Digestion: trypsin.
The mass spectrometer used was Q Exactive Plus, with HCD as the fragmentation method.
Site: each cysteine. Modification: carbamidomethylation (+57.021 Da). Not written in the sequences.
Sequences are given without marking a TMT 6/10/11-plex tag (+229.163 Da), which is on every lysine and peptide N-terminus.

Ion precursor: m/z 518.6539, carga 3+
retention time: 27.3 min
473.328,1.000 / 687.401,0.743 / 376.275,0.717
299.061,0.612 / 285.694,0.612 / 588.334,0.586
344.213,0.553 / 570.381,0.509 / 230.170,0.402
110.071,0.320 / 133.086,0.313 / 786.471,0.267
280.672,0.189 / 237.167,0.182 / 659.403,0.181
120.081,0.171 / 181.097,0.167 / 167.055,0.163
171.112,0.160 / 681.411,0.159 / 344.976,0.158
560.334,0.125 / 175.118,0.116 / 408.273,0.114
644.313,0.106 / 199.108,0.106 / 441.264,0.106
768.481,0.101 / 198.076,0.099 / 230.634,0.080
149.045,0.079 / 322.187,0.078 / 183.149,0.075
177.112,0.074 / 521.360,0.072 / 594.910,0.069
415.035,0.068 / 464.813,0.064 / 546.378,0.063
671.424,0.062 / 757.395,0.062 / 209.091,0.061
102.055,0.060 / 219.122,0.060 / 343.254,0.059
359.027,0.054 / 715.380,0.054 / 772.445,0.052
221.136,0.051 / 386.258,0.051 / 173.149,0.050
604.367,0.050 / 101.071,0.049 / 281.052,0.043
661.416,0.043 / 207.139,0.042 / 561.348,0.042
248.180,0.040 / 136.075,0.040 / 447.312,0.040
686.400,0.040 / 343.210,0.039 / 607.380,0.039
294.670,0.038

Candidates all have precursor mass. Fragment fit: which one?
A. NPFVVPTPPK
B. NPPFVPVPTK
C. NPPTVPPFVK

Candidate A, NPFVVPTPPK. Matched b and y fragment ions: 12 for A, 3 for B and 3 for C.

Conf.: high, 99%
Assigned peaks:
473.328: y2
687.401: b4
376.275: y1
285.694: y3(2+)
588.334: b3
344.213: b1
570.381: y3
230.170: intact tag
786.471: b5
237.167: y2(2+)
659.403: a4
120.081: imm. F
181.097: internal PT-18
171.112: internal PT-28
560.334: a3
199.108: internal PT
441.264: b2
768.481: y5
671.424: y4